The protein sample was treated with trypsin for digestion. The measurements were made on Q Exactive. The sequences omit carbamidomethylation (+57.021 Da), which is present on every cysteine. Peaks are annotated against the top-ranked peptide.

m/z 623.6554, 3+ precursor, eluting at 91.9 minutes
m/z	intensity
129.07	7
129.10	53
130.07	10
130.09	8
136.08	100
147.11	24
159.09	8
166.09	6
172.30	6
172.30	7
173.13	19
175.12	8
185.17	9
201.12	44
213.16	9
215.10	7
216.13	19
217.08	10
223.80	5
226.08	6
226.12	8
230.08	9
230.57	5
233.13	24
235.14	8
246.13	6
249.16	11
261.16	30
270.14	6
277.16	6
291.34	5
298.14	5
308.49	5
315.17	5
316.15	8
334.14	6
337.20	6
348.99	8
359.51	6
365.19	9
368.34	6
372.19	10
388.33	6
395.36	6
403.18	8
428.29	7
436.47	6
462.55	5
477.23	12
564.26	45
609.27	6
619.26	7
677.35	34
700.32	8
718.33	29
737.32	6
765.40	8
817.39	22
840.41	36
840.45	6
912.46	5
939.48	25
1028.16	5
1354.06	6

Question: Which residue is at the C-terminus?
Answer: Lysine, K.

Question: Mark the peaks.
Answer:
* 129.10 = y1-H2O
* 130.09 = y1-NH3
* 136.08 = Y immonium
* 147.11 = y1
* 173.13 = a2
* 185.17 = VI-CO internal
* 201.12 = b2
* 213.16 = VI internal
* 215.10 = DV internal
* 217.08 = TD internal
* 249.16 = YL-CO internal
* 261.16 = y2
* 270.14 = b3-H2O
* 277.16 = YL internal
* 298.14 = DVT-H2O internal
* 316.15 = DVT internal
* 372.19 = y3-H2O
* 403.18 = b4
* 477.23 = y4
* 564.26 = y5
* 677.35 = y6
* 700.32 = b7-H2O
* 718.33 = b7
* 817.39 = b8
* 840.41 = y7
* 912.46 = b9-H2O
* 939.48 = y8

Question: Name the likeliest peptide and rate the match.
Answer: VTSDVTDVIVYLSSENK, firm

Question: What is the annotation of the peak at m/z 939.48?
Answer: m/z: 939.48 | Ion: y8 | Description: the last 8 residues (VYLSSENK), charge 1+

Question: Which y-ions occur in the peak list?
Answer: y1, y2, y4, y5, y6, y7 and y8.